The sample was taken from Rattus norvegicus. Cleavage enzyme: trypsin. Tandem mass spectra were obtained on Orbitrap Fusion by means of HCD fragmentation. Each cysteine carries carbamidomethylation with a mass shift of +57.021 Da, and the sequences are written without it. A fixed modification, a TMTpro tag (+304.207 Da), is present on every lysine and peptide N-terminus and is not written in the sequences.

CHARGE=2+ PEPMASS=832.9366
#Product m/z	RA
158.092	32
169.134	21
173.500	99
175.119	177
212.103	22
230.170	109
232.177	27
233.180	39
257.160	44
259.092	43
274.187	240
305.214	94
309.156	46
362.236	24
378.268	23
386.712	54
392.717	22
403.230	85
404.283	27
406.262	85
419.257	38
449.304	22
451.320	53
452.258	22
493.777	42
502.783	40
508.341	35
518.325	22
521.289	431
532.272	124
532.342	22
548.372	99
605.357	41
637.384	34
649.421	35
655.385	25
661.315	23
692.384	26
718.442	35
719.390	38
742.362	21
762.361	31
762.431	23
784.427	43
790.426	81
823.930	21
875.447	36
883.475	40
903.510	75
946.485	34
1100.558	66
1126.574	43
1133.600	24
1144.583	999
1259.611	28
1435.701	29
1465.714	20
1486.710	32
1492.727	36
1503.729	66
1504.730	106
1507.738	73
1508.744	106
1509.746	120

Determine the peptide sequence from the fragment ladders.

Precursor (2+) at m/z 832.9366: neutral mass 1663.859 Da.

Starting from water plus a proton (19.018), the y series reads from the C-terminus:
y1 175.119: +156.101 = R
y2 274.187: +99.068 = V
y3 403.230: +129.043 = E
y4 532.272: +129.042 = E
y5 661.315: +129.043 = E
y6 762.361: +101.046 = T
y7 875.447: +113.086 = L/I
y8 946.485: +71.038 = A
y10 1144.583: +198.098 = possibly P + T (order not shown)
y11 1259.611: +115.028 = D
From: last y ion; to: whole peptide (MH+); difference: 405.25 = T with the terminal +304.21

b ions read from the N-terminal end; the starting point is a proton (1.007):
b1 406.262: +405.255 = T with the terminal +304.21
b2 521.289: +115.027 = D
b4 719.390: +198.101 = possibly P + T (order not shown)
b5 790.426: +71.036 = A
b6 903.510: +113.084 = L/I
b8 1133.600: +230.090 = possibly E + T, or M + V (order not shown)

That gives TD{198.101}ALTEEEVR; these steps do not settle the rest. Read L as L or I.

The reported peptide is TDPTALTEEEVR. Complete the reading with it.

- PT: calculated 198.100, observed 198.101
The peptide's calculated mass is 1663.859 Da.

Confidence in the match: 0.99
Fragment ions: y1 175.119, y2 274.187, y3 403.230, y4 532.272, y5 661.315, y6 762.361, y7 875.447, y8 946.485, y10 1144.583, y11 1259.611, b1 406.262, b2 521.289, b4 719.390, b5 790.426, b6 903.510, b8 1133.600, y1-NH3 158.092, y2-NH3 257.160, y10-H2O 1126.574, a1 378.268, a5 762.431, precursor-H2O(2+) 823.930, int EE 259.092, tag ion 305.214